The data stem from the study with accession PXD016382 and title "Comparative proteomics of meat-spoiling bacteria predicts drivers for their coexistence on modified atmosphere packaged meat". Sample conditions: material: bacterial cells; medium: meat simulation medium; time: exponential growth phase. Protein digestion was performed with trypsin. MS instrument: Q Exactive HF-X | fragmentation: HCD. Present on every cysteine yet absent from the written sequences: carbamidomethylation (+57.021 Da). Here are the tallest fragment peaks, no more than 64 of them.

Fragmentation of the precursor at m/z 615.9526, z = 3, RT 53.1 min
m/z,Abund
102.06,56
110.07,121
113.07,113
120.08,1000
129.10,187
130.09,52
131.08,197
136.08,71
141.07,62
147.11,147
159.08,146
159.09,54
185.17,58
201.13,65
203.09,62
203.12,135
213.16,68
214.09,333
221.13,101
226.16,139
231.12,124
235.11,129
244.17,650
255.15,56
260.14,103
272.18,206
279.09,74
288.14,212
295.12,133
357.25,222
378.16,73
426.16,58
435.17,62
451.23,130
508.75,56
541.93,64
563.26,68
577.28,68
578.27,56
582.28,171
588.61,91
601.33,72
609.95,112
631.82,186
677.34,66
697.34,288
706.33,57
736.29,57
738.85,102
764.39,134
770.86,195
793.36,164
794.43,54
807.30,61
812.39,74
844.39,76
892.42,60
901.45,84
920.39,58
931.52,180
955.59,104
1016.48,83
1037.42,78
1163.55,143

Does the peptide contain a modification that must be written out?
Yes, modified as follows: oxidation on M4.

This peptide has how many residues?
The peptide has 15 residues.

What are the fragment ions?
147.11 → y1
244.17 → y2
357.25 → y3
601.33 → y5
764.39 → y6
901.45 → y7
451.23 → y7++
1016.48 → y8
508.75 → y8++
1163.55 → y9
582.28 → y9++
631.82 → y10++
697.34 → y11++
770.86 → y12++
844.39 → y13++
563.26 → y13+++
159.08 → b2
129.10 → y1-H2O
130.09 → y1-NH3
226.16 → y2-H2O
738.85 → y12-CH4SO++
812.39 → y13-CH4SO++
141.07 → b2-H2O
288.14 → b3-H2O
435.17 → b4-H2O
736.29 → b12-H2O++
131.08 → a2
609.95 → precursor-H2O+++
203.12 → internal MV-CO
231.12 → internal MV
279.09 → internal M(+15.99)M
295.12 → internal FM(+15.99)
378.16 → internal M(+15.99)MV
426.16 → internal FM(+15.99)M
102.06 → imm(E)
110.07 → imm(H)
120.08 → imm(F)
136.08 → imm(Y)

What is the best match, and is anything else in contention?
GTFM(+15.99)MVFDHYEDLPK
Assignment confidence: fairly high, 95%